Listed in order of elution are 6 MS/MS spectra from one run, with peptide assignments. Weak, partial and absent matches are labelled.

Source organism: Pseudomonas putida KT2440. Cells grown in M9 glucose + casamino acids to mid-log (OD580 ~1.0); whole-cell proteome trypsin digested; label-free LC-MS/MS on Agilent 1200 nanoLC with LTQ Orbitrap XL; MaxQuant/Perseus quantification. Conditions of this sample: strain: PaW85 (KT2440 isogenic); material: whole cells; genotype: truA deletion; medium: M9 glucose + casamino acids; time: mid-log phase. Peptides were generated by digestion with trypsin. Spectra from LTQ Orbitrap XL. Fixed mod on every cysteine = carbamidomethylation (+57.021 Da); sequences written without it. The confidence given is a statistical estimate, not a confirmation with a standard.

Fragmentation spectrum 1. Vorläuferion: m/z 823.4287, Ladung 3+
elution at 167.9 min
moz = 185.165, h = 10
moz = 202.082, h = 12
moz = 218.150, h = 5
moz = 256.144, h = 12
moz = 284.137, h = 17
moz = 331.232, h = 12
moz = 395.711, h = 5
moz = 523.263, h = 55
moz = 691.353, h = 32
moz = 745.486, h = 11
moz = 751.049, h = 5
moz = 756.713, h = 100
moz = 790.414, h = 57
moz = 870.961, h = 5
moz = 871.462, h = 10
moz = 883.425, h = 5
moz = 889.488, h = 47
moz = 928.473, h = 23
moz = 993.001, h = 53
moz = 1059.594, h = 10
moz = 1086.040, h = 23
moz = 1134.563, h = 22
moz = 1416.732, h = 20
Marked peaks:
- 218.150: y2 +AK
- 331.232: y3 +L
- 745.486: y7
- 1059.594: y10 +DAQ
- 1416.732: y14
- 523.263: b5
- 691.353: b7 +PA
- 790.414: b8 +V
- 395.711: b8^2
- 889.488: b9 +V
- 871.462: b9-H2O
Best candidate: HSANIPAVVYGGN(+0.98)QDAQSLTILAK [possible]; else HSANIPAVVYGGNQ(+0.98)DAQSLTILAK [unlikely]; else HSANIPAVVYGGNQDAQ(+0.98)SLTILAK [unlikely]
Positional isomers that this scan does not fully resolve.

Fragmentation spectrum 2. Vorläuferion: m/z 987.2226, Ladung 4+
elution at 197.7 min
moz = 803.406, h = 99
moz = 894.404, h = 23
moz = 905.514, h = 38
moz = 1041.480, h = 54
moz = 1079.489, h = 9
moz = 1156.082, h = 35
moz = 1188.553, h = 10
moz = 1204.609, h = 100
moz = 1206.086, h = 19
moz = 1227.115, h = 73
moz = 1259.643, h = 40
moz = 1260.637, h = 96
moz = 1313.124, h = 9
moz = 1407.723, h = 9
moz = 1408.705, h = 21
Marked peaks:
- 905.514: y8
- 1156.082: y20^2
- 1204.609: y21^2 +P
- 803.406: y21^3
- 894.404: b8
- 1041.480: b9 +F
- 1188.553: b10 +F
Best candidate: SPDHCLALFFMDTPPEDHRHFDTSALPQYGTLVK isolated at M+3 [possible]

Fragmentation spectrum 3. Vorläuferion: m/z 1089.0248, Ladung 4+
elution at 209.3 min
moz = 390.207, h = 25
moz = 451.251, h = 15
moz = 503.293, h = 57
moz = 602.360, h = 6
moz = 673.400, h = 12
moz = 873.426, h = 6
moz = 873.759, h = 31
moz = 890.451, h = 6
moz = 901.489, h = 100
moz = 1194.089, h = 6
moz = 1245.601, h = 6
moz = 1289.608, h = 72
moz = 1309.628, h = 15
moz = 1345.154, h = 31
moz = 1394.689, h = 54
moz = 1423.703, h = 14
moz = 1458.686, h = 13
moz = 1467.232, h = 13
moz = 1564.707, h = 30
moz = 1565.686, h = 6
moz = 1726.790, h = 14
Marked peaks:
- 390.207: y3 +SQR
- 503.293: y4 +L
- 602.360: y5 +V
- 673.400: y6 +A
- 901.489: y8 +PM
- 451.251: y8^2
- 1289.608: y12
- 1564.707: y15 +GSM
- 890.451: b14^2
- 1309.628: b22^2
- 873.426: b22^3
- 1345.154: b23^2 +A
- 1394.689: b24^2 +V
- 873.759: b22^3 iso1
Best candidate: MFQVTFEERDQVLRPLGEQGQEAVGSMGDDTPMAVLSQR isolated at M+1 [probable]

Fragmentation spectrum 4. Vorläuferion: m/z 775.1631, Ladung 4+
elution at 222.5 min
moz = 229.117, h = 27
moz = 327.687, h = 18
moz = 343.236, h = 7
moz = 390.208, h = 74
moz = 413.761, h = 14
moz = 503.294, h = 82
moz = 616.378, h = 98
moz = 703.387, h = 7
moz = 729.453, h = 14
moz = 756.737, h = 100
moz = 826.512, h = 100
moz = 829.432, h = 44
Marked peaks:
- 503.294: y5
- 616.378: y6 +L
- 729.453: y7 +I
Best candidate: VAPNIQKYHM(+15.99)EDVHRAGGIFSILGSLAR isolated at M+2 [possible]

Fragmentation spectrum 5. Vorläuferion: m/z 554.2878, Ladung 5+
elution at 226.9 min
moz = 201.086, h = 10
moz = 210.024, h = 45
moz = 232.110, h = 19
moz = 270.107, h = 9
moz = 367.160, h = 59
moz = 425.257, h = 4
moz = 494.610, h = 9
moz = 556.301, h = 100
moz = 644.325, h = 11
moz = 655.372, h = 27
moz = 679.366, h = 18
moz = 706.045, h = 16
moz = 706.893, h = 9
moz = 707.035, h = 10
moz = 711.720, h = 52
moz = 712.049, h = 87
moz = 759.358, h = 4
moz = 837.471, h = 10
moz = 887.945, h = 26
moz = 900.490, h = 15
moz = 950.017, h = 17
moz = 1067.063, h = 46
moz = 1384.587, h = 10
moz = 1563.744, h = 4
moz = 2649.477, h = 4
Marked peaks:
- 425.257: y3 +HLR
- 556.301: y4 +M
- 655.372: y5 +V
- 900.490: y15^2
- 950.017: y16^2 +V
- 679.366: y17^3 +H
- 1067.063: y18^2 +P
- 711.720: y18^3
- 201.086: int. AE
- 712.049: y18^3 iso1
Best candidate: TAAECVPHVEAVREVIANYVMHLR isolated at M+3 [probable]

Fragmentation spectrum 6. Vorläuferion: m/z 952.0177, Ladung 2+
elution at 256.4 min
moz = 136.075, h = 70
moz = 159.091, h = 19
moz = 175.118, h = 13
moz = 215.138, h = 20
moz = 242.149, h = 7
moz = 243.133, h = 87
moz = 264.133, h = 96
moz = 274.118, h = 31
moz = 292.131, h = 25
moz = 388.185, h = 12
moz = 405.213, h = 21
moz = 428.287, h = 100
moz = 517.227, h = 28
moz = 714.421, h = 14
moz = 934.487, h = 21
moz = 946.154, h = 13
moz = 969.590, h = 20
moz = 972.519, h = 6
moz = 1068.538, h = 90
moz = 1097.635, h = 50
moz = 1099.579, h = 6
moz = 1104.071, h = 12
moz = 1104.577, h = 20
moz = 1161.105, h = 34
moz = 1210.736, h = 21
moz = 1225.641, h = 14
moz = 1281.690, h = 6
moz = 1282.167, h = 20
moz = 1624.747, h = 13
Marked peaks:
- 175.118: y1 +R
- 714.421: y7
- 1097.635: y11
Best candidate: QMFDVAIQAAIGGQIIAR isolated at M+1 [probable]